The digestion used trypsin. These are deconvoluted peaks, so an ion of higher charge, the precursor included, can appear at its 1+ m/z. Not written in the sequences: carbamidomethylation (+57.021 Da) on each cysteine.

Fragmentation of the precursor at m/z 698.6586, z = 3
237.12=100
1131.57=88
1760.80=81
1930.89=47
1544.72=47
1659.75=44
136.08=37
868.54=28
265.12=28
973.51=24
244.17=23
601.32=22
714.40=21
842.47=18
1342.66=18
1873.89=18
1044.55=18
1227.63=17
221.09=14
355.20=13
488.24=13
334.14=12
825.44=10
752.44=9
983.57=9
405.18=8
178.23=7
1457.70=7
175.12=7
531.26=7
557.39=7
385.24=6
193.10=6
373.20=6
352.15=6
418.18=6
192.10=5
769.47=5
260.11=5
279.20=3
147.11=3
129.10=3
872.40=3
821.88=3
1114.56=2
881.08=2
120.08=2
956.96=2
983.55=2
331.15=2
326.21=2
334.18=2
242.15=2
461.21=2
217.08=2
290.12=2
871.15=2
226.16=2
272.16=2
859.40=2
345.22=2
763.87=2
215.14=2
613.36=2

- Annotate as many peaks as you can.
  {"y1 +R": 175.12, "y4 +LLR": 557.39, "y4²⁺": 279.20, "y6 +PD": 769.47, "y6²⁺": 385.24, "y7 +V": 868.54, "y8 +D": 983.57, "y10 +ED": 1227.63, "y11 +D": 1342.66, "y12 +D": 1457.70, "y13 +S": 1544.72, "y14 +D": 1659.75, "y15 +T": 1760.80, "y16 +L": 1873.89, "y17 +G": 1930.89, "b2 +YG": 221.09, "b3 +L": 334.18, "y6-NH3": 752.44, "y13-H2O²⁺": 763.87, "y14-NH3²⁺": 821.88, "y17-H2O²⁺": 956.96, "a2": 193.10, "internal LT": 215.14, "internal TD": 217.08, "internal GLT": 272.16, "immonium Y": 136.08}

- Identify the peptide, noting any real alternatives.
  YGLTDSDDEDDVPDLLRR (0.99)

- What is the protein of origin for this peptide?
  Nuclear pore complex protein Nup98-Nup96 (LOC113508908, A0A7E5X573, Trichoplusia ni), residues 970 to 987.

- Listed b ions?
  b2 and b3.

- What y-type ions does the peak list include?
  y1, y4, y6, y7, y8, y10, y11, y12, y13, y14, y15, y16 and y17.

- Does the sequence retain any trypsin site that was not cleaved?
  1, on the C-terminal side of R17.